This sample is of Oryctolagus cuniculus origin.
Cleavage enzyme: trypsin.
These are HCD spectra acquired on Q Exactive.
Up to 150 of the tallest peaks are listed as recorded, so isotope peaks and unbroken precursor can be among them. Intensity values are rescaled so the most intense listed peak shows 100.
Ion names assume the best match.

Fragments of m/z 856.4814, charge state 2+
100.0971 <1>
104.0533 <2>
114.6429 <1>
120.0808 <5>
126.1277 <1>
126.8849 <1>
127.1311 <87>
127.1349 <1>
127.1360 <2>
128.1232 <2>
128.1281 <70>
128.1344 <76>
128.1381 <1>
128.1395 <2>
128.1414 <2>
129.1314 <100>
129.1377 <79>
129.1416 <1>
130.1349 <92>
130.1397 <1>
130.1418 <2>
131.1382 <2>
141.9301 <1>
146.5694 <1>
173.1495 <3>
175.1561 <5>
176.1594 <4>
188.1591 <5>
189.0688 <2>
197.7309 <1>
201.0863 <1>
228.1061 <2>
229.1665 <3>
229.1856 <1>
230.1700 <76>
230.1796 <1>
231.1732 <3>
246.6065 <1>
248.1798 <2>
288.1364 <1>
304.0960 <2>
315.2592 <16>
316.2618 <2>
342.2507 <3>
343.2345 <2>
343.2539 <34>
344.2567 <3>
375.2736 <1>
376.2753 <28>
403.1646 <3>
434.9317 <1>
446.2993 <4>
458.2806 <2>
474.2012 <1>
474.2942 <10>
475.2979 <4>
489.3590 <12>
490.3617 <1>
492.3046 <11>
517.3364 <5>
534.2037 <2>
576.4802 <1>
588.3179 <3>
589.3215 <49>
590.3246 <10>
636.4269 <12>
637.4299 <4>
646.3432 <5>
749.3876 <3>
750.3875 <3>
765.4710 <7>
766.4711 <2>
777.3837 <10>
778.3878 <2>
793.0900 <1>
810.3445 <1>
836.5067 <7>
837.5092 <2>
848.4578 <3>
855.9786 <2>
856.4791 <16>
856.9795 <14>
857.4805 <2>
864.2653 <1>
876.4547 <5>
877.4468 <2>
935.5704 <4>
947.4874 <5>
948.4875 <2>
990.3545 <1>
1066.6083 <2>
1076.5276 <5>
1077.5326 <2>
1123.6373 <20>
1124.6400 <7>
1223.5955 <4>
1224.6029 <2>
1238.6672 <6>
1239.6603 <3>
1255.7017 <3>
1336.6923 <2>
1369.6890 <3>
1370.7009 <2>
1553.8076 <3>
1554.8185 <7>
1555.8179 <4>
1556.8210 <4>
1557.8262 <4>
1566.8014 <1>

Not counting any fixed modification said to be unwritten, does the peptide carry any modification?
Yes, this peptide has a TMT 6/10/11-plex tag on the N-terminus, deamidation on N3 and a TMT 6/10/11-plex tag on K11.

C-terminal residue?
Lysine (K).

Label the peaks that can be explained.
{"376.2753": "y1 +K(tmt)", "489.3590": "y2 +L", "636.4269": "y3 +F", "765.4710": "y4 +E", "836.5067": "y5 +A", "935.5704": "y6 +V", "1066.6083": "y7 +M", "1123.6373": "y8 +G", "1238.6672": "y9 +N(deam)", "343.2539": "b1 +(tmt)-L", "474.2942": "b2 +M", "589.3215": "b3 +N(deam)", "646.3432": "b4 +G", "777.3837": "b5 +M", "876.4547": "b6 +V", "947.4874": "b7 +A", "1076.5276": "b8 +E", "1223.5955": "b9 +F", "1336.6923": "b10 +L", "315.2592": "a1", "446.2993": "a2", "749.3876": "a5", "848.4578": "a6", "856.4791": "precursor²⁺", "189.0688": "int. GM", "201.0863": "int. AE", "288.1364": "int. GMV", "304.0960": "int. MN(deam)G", "403.1646": "int. N(deam)GMV", "104.0533": "imm M", "120.0808": "imm F", "230.1700": "cleaved tag", "126.1277": "reporter ion", "127.1311": "reporter ion", "127.1349": "reporter ion", "127.1360": "reporter ion", "128.1232": "reporter ion", "128.1281": "reporter ion", "128.1344": "reporter ion", "128.1381": "reporter ion", "128.1395": "reporter ion", "128.1414": "reporter ion", "129.1314": "reporter ion", "129.1377": "reporter ion", "129.1416": "reporter ion", "130.1349": "reporter ion", "130.1397": "reporter ion", "130.1418": "reporter ion", "131.1382": "reporter ion", "231.1732": "cleaved tag 13C", "316.2618": "a1 13C", "344.2567": "b1 13C", "475.2979": "b2 13C", "490.3617": "y2 13C", "590.3246": "b3 13C", "637.4299": "y3 13C", "750.3875": "a5 13C", "766.4711": "y4 13C", "778.3878": "b5 13C", "837.5092": "y5 13C", "856.9795": "precursor²⁺ 13C", "857.4805": "precursor²⁺ 13C2", "948.4875": "b7 13C", "1077.5326": "b8 13C", "1124.6400": "y8 13C", "1224.6029": "b9 13C", "1239.6603": "y9 13C"}

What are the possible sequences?
(tmt)-LMN(deam)GMVAEFLK(tmt) [0.99]

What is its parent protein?
Adenylyl cyclase-associated protein (CAP2, G1SG83), residues 62 to 72.

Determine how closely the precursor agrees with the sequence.
The calculated m/z is 856.4800, so the error is +1.6 ppm.

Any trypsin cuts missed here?
None present.

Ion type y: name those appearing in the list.
y1, y2, y3, y4, y5, y6, y7, y8 and y9.